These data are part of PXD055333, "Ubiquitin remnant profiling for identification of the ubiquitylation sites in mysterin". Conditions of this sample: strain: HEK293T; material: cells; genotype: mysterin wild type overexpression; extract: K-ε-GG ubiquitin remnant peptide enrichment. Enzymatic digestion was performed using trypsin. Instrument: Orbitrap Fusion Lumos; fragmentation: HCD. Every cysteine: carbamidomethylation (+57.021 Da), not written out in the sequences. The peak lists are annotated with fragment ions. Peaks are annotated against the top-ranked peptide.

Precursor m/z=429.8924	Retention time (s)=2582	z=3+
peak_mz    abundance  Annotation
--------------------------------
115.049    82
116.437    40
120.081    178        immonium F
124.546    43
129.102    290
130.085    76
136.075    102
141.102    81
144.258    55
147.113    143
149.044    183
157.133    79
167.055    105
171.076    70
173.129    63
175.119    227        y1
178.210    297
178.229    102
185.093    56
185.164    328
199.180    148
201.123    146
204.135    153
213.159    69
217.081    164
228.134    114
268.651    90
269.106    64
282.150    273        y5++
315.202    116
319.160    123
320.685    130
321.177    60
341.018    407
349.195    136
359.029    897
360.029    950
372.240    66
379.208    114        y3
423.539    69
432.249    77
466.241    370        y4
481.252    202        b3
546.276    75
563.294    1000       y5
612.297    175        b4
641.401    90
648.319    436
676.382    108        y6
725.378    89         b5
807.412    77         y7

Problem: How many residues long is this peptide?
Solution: The peptide is 10 residues long.

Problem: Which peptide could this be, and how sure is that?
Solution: {"TK(gg)HMLPSGFR": "firm, 99%"}

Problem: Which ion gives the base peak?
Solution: m/z 563.294: y5, the last 5 residues (PSGFR), charge 1+.

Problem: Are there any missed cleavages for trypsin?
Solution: There are none.

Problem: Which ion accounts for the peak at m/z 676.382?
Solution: For m/z 676.382, the assignment is y6: the last 6 residues (LPSGFR), charge 1+.

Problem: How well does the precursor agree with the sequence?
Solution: The deviation from the calculated m/z of 429.8924 is 0.0 ppm.